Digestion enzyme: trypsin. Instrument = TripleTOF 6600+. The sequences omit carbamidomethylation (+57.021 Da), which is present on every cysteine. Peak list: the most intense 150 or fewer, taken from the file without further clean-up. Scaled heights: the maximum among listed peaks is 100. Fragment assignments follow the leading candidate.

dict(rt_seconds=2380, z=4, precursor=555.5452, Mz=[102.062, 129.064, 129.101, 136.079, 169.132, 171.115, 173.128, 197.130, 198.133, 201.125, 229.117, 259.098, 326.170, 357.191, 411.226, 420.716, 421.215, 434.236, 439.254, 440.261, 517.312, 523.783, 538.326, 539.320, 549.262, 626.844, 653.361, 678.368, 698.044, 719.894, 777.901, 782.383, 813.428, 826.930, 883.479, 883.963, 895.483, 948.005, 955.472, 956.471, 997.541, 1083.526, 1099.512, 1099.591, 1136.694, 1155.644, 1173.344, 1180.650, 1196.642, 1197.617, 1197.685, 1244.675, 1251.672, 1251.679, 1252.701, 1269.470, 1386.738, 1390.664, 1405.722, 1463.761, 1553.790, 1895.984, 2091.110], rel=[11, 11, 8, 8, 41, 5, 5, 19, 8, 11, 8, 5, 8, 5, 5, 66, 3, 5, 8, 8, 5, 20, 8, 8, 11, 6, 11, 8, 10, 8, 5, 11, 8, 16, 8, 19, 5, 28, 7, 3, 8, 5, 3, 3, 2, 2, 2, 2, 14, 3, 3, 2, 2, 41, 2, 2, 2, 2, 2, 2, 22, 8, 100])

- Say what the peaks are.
  - y(3), 434.236
- y(4), 549.262
- y(6)²⁺, 420.716
- y(7), 955.472
- y(8), 1083.526
- y(9), 1196.642
- y(11)²⁺, 719.894
- y(12), 1553.790
- y(13)²⁺, 826.930
- y(14)²⁺, 883.479
- y(15)²⁺, 948.005
- y(16)²⁺, 997.541
- y(17), 2091.110
- b(2), 129.064
- PV-CO internal, 169.132
- PV internal, 197.130
- VE-CO internal, 201.125
- VE internal, 229.117
- PVE internal, 326.170
- PVEL internal, 439.254
- PVELV internal, 538.326
- imm. Y, 136.079
- y(6)²⁺ 13C, 421.215
- y(7) 13C, 956.471

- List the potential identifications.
  GAPVELVDEIIKDYKDWTK
Confidence: 99%

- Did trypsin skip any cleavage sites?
  Number missed: 2, directly after K12 and K15.